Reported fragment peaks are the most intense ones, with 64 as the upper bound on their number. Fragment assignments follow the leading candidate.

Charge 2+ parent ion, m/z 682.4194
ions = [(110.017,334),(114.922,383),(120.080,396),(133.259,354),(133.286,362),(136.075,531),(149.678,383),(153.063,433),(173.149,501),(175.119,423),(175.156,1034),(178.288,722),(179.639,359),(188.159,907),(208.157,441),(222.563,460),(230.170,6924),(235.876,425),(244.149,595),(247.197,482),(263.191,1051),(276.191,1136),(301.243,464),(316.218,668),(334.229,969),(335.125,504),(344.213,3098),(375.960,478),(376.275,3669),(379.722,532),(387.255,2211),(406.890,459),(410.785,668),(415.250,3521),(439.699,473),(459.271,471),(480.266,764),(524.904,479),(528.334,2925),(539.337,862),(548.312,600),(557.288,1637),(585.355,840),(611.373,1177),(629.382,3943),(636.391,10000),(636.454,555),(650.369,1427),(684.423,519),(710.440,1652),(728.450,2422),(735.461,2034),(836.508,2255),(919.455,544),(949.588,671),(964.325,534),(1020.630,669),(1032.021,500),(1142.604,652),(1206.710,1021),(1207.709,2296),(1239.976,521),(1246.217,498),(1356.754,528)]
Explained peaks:
immonium F	120.08
tag ion	230.17
a1	316.22
b1	344.21
y1	376.28
a2	387.26
b2	415.25
b3	528.33
b4-18	611.37
b4	629.38
y3	636.39
b5-18	710.44
b5	728.45
y4	735.46
y5	836.51
y6	949.59
y7	1020.63
Sequence: [+229.1629]-NAITVP[+15.9949]FK[+229.1629]
Est. probability: 0.50
Other possibilities: nothing close
Precursor neutral mass: 1362.824 Da

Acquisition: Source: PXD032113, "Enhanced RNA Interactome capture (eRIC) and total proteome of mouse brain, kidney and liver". In terms of species, the sample is from Mus musculus. The sample: strain: C57BL/6J; genotype: wild type. The sample was digested using trypsin. The data come from Orbitrap Fusion Lumos.